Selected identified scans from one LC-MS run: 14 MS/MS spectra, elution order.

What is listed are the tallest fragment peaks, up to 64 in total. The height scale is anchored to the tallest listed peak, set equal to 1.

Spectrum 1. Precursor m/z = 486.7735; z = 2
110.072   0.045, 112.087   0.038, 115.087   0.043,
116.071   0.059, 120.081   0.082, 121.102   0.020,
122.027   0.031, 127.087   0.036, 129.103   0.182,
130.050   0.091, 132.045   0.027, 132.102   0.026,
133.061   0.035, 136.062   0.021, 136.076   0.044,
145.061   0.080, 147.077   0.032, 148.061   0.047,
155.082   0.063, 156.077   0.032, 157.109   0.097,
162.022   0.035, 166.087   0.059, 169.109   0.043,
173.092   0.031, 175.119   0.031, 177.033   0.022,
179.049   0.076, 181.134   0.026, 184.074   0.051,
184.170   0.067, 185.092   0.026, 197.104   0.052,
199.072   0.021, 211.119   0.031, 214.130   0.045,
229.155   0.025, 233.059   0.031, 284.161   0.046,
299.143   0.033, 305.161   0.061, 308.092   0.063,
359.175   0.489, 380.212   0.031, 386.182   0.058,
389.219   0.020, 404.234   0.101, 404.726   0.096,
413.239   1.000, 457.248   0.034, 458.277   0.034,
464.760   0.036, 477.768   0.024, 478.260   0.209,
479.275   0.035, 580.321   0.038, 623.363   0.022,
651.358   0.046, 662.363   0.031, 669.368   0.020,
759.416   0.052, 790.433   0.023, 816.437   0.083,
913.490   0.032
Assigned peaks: 166.09 (y1 +F) | 662.36 (y6) | 759.42 (y7 +P) | 380.21 (y7++) | 816.44 (y8 +G) | 214.13 (b2 +RG) | 479.28 (b5 +PPA) | 580.32 (b6 +T) | 651.36 (b7 +A) | 404.23 (b8++ +R) | 305.16 (y2-NH3) | 197.10 (b2-NH3) | 790.43 (b8-NH3) | 623.36 (a7) | 477.77 (p-H2O++) | 478.26 (p-NH3++) | 112.09 (imm. R-NH3) | 120.08 (imm. F)
Ranking:
  RGPPATARF (confidence 0.99)
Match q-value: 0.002
Measured neutral mass: 971.532 Da

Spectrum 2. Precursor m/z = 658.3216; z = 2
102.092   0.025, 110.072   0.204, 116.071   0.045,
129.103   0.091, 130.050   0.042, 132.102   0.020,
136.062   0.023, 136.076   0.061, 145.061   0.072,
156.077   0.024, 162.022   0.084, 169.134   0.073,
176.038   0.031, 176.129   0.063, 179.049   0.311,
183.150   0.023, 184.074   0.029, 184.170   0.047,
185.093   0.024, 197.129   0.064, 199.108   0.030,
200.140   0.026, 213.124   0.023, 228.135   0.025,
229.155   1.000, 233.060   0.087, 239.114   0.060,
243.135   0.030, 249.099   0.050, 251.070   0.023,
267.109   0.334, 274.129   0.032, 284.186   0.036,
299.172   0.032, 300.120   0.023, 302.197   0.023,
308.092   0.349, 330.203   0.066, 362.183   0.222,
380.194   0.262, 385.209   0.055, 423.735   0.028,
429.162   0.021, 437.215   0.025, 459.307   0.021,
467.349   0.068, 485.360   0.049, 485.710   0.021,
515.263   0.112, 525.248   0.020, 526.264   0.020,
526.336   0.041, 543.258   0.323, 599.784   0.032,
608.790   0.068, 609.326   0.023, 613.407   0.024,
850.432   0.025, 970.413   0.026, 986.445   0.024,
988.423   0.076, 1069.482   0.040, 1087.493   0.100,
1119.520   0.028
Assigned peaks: 132.10 (y1 +L) | 229.16 (y2 +P) | 330.20 (y3 +T) | 1119.52 (y10) | 608.79 (y11++ +P) | 197.13 (b2 +VP) | 986.45 (b9) | 1087.49 (b10 +T) | 599.78 (y11-H2O++) | 1069.48 (b10-H2O) | 169.13 (a2) | 300.12 (internal-PSD) | 429.16 (internal-PSDE)
Ranking:
  VPSDEKNSETPL (confidence 0.90)
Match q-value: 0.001
Measured neutral mass: 1314.629 Da

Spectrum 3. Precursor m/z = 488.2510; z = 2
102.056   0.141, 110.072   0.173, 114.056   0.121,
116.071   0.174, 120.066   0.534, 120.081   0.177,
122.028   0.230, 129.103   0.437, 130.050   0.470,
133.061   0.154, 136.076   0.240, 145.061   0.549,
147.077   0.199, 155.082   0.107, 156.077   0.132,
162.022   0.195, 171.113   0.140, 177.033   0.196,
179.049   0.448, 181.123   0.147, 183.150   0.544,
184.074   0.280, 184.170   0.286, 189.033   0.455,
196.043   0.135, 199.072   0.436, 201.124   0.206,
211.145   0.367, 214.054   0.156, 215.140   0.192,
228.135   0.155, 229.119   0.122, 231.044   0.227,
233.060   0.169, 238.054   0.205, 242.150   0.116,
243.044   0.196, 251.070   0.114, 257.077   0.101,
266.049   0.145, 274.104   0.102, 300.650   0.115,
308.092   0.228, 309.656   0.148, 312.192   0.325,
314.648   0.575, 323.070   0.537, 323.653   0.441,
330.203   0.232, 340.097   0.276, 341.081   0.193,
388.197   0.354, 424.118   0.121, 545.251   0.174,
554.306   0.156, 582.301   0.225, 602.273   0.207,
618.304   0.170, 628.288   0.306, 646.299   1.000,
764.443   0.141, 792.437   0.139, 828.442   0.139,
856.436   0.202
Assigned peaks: 120.07 (y1 +T) | 330.20 (y3 +PL) | 114.06 (b1 +[Acetyl]-A) | 545.25 (b4 +M[Oxidation]RQ) | 646.30 (b5 +T) | 323.65 (b5++) | 856.44 (b7 +PL) | 102.06 (y1-H2O) | 215.14 (y2-H2O) | 312.19 (y3-H2O) | 582.30 (b5-CH4SO) | 628.29 (b5-H2O) | 314.65 (b5-H2O++) | 792.44 (b7-CH4SO) | 618.30 (a5) | 828.44 (a7)
Ranking:
  [Acetyl]-AM[Oxidation]RQTPLT (confidence 0.95)
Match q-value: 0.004
Measured neutral mass: 974.487 Da

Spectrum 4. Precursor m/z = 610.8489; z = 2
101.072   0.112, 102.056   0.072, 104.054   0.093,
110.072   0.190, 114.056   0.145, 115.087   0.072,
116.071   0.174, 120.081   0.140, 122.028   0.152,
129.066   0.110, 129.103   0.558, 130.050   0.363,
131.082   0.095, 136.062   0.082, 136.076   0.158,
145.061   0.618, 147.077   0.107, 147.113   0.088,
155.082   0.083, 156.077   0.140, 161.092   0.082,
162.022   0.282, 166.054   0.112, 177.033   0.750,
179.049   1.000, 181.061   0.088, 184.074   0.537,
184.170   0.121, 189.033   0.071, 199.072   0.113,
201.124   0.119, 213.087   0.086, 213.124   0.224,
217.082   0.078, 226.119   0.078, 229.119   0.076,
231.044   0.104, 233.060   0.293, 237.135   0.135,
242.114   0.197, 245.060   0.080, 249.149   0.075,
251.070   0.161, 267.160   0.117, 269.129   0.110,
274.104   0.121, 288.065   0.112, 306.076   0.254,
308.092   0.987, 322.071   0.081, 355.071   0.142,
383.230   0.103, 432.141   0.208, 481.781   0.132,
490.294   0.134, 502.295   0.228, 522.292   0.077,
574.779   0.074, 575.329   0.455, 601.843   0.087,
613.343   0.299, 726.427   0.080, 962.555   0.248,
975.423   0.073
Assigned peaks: 161.09 (y2 +AA) | 613.34 (y7) | 726.43 (y8 +I) | 490.29 (y10++ +PR) | 114.06 (b1 +[Acetyl]-A) | 242.11 (b2 +Q) | 502.30 (b9++) | 962.56 (y10-NH3) | 481.78 (y10-NH3++) | 522.29 (b10-NH3++) | 601.84 (p-H2O++) | 101.07 (imm. Q)
Ranking:
  [Acetyl]-AQPRIPAARGAA (confidence 0.90)
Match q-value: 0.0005
Measured neutral mass: 1219.683 Da

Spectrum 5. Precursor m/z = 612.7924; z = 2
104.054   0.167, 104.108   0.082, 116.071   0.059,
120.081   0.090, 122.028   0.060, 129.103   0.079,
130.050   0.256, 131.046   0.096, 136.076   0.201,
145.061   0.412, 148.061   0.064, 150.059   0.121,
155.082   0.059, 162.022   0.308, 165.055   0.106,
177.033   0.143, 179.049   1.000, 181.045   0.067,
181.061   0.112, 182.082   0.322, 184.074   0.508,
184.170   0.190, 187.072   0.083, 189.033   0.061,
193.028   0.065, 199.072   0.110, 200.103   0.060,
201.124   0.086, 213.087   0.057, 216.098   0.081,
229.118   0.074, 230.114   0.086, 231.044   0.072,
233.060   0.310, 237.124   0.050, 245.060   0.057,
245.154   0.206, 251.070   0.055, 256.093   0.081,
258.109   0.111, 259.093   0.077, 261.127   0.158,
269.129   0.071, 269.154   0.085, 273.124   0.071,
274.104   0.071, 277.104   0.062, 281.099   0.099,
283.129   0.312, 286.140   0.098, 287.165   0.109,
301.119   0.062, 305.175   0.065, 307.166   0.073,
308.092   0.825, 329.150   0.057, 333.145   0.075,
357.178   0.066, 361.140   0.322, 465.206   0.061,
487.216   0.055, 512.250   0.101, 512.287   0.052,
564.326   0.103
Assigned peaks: 182.08 (y1 +Y) | 283.13 (y2 +T) | 187.07 (b2 +AD) | 487.22 (b5 +TQA) | 136.08 (imm. Y)
Ranking:
  ADTQAVADAVTY (confidence 0.90)
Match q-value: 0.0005
Measured neutral mass: 1223.570 Da

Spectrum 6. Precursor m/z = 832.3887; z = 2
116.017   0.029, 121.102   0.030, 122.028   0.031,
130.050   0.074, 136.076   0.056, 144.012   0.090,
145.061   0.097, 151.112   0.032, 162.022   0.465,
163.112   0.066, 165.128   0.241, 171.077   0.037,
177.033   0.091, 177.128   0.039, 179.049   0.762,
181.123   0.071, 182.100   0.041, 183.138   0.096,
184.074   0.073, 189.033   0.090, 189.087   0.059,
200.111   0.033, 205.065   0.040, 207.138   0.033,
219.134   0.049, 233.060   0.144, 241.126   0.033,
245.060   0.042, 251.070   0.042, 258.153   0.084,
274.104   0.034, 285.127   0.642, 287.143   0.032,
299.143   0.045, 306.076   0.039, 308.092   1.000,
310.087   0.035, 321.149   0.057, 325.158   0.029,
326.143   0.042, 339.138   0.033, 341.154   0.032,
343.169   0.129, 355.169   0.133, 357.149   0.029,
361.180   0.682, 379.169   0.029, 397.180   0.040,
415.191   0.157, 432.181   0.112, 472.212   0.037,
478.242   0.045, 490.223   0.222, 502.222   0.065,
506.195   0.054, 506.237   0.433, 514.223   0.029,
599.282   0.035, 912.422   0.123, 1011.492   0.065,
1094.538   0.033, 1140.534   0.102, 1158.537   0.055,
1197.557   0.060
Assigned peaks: 219.13 (y2 +SL) | 1158.54 (y11) | 130.05 (b1 +[Acetyl]-S) | 506.24 (b4 +YGR) | 912.42 (b8) | 1011.49 (b9 +V) | 1140.53 (b10 +E) | 1197.56 (b11 +G) | 599.28 (b11++) | 1094.54 (y11-CH4SO) | 478.24 (a4) | 136.08 (imm. Y)
Ranking:
  [Acetyl]-SYGRPPPDVEGM[Oxidation]TSL (confidence 0.90)
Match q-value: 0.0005
Measured neutral mass: 1662.763 Da

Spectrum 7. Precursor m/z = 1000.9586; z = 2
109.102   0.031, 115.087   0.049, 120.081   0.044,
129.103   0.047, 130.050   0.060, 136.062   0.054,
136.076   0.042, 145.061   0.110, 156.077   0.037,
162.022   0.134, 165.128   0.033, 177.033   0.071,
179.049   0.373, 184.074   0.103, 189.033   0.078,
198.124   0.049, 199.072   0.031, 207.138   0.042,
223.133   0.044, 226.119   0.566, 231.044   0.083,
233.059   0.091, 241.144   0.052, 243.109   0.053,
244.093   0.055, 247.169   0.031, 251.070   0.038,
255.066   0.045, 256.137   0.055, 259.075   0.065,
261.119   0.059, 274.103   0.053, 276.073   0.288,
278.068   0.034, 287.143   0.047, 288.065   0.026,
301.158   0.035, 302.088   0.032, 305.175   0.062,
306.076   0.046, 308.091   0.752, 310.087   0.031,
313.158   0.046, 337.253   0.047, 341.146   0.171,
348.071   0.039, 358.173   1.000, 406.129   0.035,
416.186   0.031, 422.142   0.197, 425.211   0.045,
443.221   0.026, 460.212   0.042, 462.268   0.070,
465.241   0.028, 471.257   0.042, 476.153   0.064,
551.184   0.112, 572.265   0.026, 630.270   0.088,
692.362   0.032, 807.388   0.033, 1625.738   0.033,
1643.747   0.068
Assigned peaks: 261.12 (y2 +QN) | 358.17 (y3 +P) | 471.26 (y4 +L) | 692.36 (b6) | 807.39 (b7 +D) | 1643.75 (b15) | 243.11 (y2-H2O) | 244.09 (y2-NH3) | 341.15 (y3-NH3) | 1625.74 (b15-H2O) | 274.10 (internal-DGT) | 120.08 (imm. F) | 136.08 (imm. Y)
Ranking:
  YTGKLEDGTEFDSSLPQN (confidence 0.90)
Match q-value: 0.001
Measured neutral mass: 1999.903 Da

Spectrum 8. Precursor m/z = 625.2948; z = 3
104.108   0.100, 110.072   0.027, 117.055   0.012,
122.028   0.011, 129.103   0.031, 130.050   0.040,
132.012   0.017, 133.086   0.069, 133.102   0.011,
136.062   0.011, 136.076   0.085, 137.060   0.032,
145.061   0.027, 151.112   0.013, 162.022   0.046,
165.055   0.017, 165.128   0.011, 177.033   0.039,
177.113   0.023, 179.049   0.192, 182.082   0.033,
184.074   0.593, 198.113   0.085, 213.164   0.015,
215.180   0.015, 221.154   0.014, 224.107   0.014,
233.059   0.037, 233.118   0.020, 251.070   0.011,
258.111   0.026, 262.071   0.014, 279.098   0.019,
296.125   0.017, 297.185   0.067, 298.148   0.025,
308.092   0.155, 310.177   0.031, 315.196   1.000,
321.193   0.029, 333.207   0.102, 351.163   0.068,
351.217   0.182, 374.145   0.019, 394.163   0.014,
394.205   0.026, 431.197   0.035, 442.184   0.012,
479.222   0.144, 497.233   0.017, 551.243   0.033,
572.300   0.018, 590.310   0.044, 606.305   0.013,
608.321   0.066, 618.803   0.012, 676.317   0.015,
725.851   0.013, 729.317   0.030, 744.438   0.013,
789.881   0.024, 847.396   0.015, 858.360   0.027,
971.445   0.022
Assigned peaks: 182.08 (y1 +Y) | 296.13 (y2 +N) | 729.32 (b7) | 858.36 (b8 +E) | 971.45 (b9 +I) | 618.80 (b11++ +HK) | 676.32 (b12++ +D) | 725.85 (b13++ +V) | 789.88 (b14++ +Q) | 279.10 (y2-NH3) | 110.07 (imm. H) | 136.08 (imm. Y)
Ranking:
  [Acetyl]-AASRDADEIHKDVQNY (confidence 0.90)
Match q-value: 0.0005
Measured neutral mass: 1872.863 Da

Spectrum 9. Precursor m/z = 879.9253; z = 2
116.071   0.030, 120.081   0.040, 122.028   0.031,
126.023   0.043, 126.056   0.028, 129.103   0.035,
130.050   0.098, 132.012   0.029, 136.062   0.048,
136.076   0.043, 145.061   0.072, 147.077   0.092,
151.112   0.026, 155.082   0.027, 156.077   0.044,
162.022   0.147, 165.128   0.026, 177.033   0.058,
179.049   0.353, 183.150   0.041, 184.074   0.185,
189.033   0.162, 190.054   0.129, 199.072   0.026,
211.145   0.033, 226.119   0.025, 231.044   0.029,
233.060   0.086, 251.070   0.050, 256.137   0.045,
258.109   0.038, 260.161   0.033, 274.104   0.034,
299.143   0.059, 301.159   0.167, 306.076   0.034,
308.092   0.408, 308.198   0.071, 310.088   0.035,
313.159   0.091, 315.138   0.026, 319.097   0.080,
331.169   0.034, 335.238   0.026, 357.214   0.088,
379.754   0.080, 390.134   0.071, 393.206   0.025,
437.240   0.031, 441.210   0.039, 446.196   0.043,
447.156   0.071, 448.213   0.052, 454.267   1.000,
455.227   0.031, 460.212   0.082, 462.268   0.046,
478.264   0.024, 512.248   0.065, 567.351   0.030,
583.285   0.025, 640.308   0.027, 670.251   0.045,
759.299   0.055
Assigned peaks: 147.08 (y1 +Q) | 260.16 (y2 +L) | 357.21 (y3 +P) | 454.27 (y4 +P) | 567.35 (y5 +L) | 190.05 (b1 +[Acetyl]-M[Oxidation]) | 319.10 (b2 +E) | 390.13 (b3 +A) | 447.16 (b4 +G) | 759.30 (b8) | 130.05 (y1-NH3) | 437.24 (y4-NH3) | 670.25 (b7-H2O) | 226.12 (internal-AGP) | 258.11 (internal-EAG) | 308.20 (internal-LPP) | 455.23 (internal-PSGAAA) | 136.08 (imm. Y)
Ranking:
  [Acetyl]-M[Oxidation]EAGPSGAAAGAYLPPLQ (confidence 0.99)
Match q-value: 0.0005
Measured neutral mass: 1757.836 Da

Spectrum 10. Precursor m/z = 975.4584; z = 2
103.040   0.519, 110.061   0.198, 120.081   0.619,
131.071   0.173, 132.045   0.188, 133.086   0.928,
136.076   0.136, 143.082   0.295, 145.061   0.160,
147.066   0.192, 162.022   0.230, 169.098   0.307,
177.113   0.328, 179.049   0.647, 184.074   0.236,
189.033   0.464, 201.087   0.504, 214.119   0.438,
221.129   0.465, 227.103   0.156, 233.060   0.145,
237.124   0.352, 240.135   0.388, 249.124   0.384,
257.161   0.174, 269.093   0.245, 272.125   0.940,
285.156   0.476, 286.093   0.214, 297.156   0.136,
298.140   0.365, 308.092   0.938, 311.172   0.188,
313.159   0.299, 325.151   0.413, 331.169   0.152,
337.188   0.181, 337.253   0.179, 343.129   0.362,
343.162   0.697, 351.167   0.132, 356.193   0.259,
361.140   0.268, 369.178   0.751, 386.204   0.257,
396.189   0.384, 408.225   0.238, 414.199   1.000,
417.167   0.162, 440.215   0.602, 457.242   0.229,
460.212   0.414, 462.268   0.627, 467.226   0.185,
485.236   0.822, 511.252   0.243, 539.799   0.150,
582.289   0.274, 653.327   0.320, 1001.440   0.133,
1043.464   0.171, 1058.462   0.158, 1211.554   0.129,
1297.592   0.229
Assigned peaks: 237.12 (y2 +FA) | 1001.44 (y9) | 1058.46 (y10 +G) | 1297.59 (y13 +PAA) | 201.09 (b2 +AE) | 272.13 (b3 +A) | 343.16 (b4 +A) | 414.20 (b5 +A) | 485.24 (b6 +A) | 582.29 (b7 +P) | 653.33 (b8 +A) | 325.15 (b4-H2O) | 396.19 (b5-H2O) | 467.23 (b6-H2O) | 386.20 (a5) | 457.24 (a6) | 214.12 (internal-AAA) | 240.14 (internal-AAP) | 285.16 (internal-AAAA) | 297.16 (internal-PAAG) | 311.17 (internal-AAAP) | 337.19 (internal-APAP) | 408.23 (internal-PAPAA) | 120.08 (imm. F)
Ranking:
  AEAAAAPAPAAGPGQM[Oxidation]SFTFA (confidence 0.95)
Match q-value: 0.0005
Measured neutral mass: 1948.902 Da

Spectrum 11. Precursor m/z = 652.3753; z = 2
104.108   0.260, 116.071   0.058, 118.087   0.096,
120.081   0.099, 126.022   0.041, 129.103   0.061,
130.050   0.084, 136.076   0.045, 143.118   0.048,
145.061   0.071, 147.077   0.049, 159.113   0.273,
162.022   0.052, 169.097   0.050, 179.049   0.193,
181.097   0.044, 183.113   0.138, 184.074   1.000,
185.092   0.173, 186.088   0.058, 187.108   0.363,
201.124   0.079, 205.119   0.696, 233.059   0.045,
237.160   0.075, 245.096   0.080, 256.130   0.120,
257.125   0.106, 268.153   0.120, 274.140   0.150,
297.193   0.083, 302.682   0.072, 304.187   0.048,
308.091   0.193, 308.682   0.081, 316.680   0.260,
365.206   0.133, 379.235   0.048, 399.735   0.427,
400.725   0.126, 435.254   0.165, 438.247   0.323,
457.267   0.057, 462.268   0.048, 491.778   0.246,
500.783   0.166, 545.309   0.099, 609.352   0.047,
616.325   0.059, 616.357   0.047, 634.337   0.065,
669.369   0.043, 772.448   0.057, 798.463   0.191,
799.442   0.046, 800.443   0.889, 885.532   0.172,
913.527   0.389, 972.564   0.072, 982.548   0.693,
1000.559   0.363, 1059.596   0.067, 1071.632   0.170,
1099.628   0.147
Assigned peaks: 118.09 (y1 +V) | 205.12 (y2 +S) | 304.19 (y3 +V) | 185.09 (b2 +[Acetyl]-AA) | 438.25 (b4 +PR) | 316.68 (b6++ +PP) | 365.21 (b7++ +P) | 800.44 (b8 +A) | 400.73 (b8++) | 913.53 (b9 +I) | 457.27 (b9++) | 1000.56 (b10 +S) | 500.78 (b10++) | 1099.63 (b11 +V) | 187.11 (y2-H2O) | 982.55 (b10-H2O) | 491.78 (b10-H2O++) | 772.45 (a8) | 885.53 (a9) | 972.56 (a10) | 1071.63 (a11) | 169.10 (internal-AP) | 183.11 (internal-IS-H2O) | 201.12 (internal-IS) | 256.13 (internal-SVS-H2O) | 274.14 (internal-SVS) | 379.24 (internal-PPAI) | 616.36 (internal-PRPPPA)
Ranking:
  [Acetyl]-AAPRPPPAISVSV (confidence 0.99)
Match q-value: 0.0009
Measured neutral mass: 1302.736 Da

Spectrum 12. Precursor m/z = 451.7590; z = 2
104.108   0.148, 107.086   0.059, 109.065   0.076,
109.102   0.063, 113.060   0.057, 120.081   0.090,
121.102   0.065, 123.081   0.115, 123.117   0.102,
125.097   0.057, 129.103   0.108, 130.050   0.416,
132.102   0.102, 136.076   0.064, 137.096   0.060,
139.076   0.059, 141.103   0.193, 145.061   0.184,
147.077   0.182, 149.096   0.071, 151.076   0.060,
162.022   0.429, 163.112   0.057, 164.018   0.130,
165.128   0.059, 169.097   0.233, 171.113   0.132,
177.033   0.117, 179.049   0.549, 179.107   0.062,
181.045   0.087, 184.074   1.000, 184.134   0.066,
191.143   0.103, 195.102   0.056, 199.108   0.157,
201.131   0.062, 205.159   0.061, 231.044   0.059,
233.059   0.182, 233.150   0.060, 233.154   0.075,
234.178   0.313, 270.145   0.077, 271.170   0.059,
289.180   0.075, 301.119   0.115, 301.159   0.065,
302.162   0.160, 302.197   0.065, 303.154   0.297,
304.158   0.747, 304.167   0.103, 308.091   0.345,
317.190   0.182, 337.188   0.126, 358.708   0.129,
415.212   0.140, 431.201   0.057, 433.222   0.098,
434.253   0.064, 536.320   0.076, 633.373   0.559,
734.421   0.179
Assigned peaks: 536.32 (y4) | 633.37 (y5 +P) | 317.19 (y5++) | 734.42 (y6 +T) | 169.10 (b2 +AP) | 270.15 (b3 +T) | 358.71 (y6-H2O++) | 141.10 (a2) | 120.08 (imm. F)
Ranking:
  APTPTLRF (confidence 0.85)
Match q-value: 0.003
Measured neutral mass: 901.503 Da

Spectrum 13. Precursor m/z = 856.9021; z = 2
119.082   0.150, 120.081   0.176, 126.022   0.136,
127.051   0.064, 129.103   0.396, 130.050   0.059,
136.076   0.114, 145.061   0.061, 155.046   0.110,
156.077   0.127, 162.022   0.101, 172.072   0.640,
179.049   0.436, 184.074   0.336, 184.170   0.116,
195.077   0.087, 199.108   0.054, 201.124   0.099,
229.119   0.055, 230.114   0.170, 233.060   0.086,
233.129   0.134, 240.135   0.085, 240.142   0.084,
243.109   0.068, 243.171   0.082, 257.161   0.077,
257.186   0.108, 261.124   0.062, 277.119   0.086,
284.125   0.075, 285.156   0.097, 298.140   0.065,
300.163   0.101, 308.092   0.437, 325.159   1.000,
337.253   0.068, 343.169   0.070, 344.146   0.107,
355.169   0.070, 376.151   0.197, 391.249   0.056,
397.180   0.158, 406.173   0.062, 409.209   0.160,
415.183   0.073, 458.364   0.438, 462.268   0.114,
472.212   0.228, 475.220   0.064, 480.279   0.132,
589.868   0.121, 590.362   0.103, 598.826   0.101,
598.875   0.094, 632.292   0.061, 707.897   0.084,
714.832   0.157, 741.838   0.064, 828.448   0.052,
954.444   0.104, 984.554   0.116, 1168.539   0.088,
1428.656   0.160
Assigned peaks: 409.21 (y3 +KDF) | 954.44 (y8) | 1168.54 (y10 +DV) | 1428.66 (y12 +PY) | 714.83 (y12++) | 172.07 (b2 +GN) | 285.16 (b3 +L) | 155.05 (b2-NH3) | 257.16 (a3) | 120.08 (imm. F) | 136.08 (imm. Y)
Ranking:
  GNLPYDVTEDSIKDF (confidence 0.90)
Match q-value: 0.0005
Measured neutral mass: 1711.790 Da

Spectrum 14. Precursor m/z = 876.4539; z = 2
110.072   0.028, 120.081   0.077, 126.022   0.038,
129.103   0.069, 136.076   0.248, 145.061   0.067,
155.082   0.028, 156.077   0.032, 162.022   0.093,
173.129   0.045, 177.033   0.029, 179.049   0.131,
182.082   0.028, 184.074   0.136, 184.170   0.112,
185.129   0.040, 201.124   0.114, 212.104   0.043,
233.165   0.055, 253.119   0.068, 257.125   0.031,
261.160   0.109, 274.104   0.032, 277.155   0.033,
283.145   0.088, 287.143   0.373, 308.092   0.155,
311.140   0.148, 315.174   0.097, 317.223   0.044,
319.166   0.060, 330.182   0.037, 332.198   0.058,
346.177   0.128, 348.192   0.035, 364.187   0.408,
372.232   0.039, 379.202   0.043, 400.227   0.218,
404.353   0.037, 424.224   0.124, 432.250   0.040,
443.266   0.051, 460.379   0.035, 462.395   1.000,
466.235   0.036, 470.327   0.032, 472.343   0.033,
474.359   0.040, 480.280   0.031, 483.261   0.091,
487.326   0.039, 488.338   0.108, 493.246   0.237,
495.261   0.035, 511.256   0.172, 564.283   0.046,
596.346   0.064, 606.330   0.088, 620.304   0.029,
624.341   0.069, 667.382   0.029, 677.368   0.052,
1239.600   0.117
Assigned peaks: 156.08 (y1 +H) | 257.13 (y2 +T) | 1239.60 (y13) | 620.30 (y13++) | 287.14 (b2 +[Acetyl]-ML) | 400.23 (b3 +L) | 372.23 (a3) | 110.07 (imm. H)
Ranking:
  [Acetyl]-MLLLPSAAEGQGTAITH (confidence 0.90)
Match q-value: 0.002
Measured neutral mass: 1750.893 Da

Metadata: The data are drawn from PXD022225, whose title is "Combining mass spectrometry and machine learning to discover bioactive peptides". Species sampled: Mus musculus. Recorded for this sample: material: liver; strain: C57BL/KS; genotype: Lepr db/+; health: lean control; time: age 15 weeks. Digestion protocol: none (no protease). The technique used to fragment the peptides was HCD.